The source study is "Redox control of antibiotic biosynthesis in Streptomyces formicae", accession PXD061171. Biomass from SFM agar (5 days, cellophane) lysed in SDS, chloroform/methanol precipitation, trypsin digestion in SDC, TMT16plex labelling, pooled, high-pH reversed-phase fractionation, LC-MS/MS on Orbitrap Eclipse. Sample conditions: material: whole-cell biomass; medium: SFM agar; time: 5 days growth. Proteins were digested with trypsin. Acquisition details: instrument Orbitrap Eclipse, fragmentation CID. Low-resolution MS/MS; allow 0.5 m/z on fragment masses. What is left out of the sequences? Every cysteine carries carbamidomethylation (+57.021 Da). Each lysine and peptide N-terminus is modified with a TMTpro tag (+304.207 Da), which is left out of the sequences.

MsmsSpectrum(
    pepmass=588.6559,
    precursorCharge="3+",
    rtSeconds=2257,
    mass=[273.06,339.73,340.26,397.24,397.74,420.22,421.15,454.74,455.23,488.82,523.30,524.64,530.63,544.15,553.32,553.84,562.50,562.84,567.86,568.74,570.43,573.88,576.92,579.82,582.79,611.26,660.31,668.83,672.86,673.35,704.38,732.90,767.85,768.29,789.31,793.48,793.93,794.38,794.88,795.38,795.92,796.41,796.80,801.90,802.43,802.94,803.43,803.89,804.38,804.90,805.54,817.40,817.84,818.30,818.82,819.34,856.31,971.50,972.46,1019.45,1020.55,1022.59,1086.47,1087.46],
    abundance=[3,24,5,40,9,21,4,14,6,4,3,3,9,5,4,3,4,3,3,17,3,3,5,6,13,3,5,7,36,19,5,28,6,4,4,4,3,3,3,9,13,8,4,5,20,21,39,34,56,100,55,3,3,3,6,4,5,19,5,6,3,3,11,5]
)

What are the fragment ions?
- y4(2+), 397.24
- y9(2+), 672.86
- y3(2+), 339.73
- b1, 420.22
- b6, 971.50
- y5(2+), 454.74
- b9(2+), 795.92
- precursor-18(3+), 582.79
- b7, 1086.47
- b9(3+), 530.63
- b7+i, 1087.46
- b5, 856.31
- b6+i, 972.46
- y4, 793.48
- b1+i, 421.15

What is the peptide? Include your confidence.
1. DLGHEDDAKR 99%

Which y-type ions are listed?
y3, y4, y5 and y9.